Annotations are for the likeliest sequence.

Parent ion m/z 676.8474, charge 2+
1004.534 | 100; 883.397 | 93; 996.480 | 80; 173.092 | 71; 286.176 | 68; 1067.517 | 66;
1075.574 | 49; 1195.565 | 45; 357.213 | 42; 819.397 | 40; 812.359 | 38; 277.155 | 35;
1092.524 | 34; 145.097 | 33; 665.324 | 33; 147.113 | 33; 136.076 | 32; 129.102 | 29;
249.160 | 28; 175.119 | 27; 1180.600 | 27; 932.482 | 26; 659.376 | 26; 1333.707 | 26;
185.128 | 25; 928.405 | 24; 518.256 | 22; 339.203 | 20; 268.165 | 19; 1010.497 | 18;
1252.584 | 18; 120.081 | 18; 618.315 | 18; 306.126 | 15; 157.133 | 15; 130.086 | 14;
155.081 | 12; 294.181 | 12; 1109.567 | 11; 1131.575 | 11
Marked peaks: 147.11: y(1) +K | 518.26: y(5) | 665.32: y(6) +F | 812.36: y(7) +M(ox) | 883.40: y(8) +A | 996.48: y(9) +L | 1067.52: y(10) +A | 1180.60: y(11) +L | 173.09: b(2) +TA | 286.18: b(3) +L | 357.21: b(4) +A | 129.10: y(1)-H2O | 130.09: y(1)-NH3 | 819.40: y(8)-CH4SO | 932.48: y(9)-CH4SO | 155.08: b(2)-H2O | 268.17: b(3)-H2O | 339.20: b(4)-H2O | 145.10: a(2) | 157.13: internal AL-CO | 185.13: internal AL | 120.08: imm(F)
ID: TALALAM(ox)FGGQEK [confident, 99%]
Cleavages seen: 8 of 12; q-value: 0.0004; Order taken from the database: T1-A2, G9-E12

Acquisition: Origin (species): Nicotiana benthamiana. The enzyme used for digestion was trypsin. Processing: isotope clusters collapsed and converted to charge 1; other peaks left as measured.